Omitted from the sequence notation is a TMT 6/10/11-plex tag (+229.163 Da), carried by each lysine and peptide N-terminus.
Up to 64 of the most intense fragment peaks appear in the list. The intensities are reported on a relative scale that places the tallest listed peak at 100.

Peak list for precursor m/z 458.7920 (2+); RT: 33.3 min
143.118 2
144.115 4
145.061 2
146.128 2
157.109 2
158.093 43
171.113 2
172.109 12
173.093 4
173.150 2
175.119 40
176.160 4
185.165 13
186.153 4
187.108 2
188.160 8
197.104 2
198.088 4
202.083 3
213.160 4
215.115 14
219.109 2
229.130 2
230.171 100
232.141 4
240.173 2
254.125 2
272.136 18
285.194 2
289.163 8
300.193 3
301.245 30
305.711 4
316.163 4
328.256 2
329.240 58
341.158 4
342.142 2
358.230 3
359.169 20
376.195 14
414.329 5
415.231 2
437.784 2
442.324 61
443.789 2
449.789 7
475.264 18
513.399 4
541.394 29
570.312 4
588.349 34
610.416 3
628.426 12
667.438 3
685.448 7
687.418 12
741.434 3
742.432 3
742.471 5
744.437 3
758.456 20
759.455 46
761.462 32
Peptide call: VIVSGGR
Match confidence: 0.99
Elemental formula: C37[13C]4H74N11[15N]O11 | Monoisotopic mass: 915.5705 Da | Protein: LD07532p (wal, Q7KLW5) | Protein positions: 227-233 | Taxon: Drosophila melanogaster | Observed mass: 915.569 Da
Assigned peaks: 175.119 -> y_1, 232.141 -> y_2, 289.163 -> y_3, 376.195 -> y_4, 475.264 -> y_5, 588.349 -> y_6, 329.240 -> b_1, 442.324 -> b_2, 541.394 -> b_3, 628.426 -> b_4, 685.448 -> b_5, 742.471 -> b_6, 157.109 -> y_1-18, 158.093 -> y_1-17, 215.115 -> y_2-17, 272.136 -> y_3-17, 359.169 -> y_4-17, 229.130 -> y_5-18^2+, 610.416 -> b_4-18, 667.438 -> b_5-18, 301.245 -> a_1, 414.329 -> a_2, 513.399 -> a_3, 449.789 -> p-18^2+, 145.061 -> internal SG, 185.165 -> internal IV-28, 187.108 -> internal VS, 202.083 -> internal SGG, 213.160 -> internal IV, 300.193 -> internal IVS, 230.171 -> intact tag

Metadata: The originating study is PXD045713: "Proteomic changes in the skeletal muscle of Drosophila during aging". Taxonomy: Drosophila melanogaster. The peptides result from digestion with trypsin. MS instrument: Orbitrap Fusion | fragmentation: HCD.